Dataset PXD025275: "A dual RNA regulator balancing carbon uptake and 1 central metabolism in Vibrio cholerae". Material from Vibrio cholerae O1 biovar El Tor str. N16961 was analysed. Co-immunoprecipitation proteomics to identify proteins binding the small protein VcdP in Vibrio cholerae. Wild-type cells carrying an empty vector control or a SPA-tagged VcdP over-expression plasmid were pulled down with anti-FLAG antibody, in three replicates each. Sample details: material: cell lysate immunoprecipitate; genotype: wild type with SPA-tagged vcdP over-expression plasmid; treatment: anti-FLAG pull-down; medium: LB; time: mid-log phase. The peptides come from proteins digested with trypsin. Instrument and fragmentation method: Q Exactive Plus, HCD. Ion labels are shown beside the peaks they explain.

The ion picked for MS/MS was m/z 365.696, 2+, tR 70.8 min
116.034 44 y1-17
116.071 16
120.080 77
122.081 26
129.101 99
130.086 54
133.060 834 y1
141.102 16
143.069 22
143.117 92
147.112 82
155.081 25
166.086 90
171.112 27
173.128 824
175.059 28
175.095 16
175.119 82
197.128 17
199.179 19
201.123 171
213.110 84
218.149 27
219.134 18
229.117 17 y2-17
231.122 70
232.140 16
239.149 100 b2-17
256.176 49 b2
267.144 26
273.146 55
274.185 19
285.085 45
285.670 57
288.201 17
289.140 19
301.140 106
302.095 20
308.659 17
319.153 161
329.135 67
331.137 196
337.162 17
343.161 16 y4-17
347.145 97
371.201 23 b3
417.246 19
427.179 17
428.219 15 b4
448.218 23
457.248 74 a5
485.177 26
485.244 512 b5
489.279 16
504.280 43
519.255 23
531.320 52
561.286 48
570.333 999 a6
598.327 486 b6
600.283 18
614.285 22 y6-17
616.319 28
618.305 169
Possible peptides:
1) VRDGGLN, probability 95%
Modifications: none
Theoretical neutral mass: 729.3770 Da
Explained intensity: 48%
Cleavages seen: 5 of 6
From protein: Na(+)-translocating NADH-quinone reductase subunit C (nqrC, P0C6E0)
Organism: Vibrio cholerae
Order not shown by the fragments: V1-R2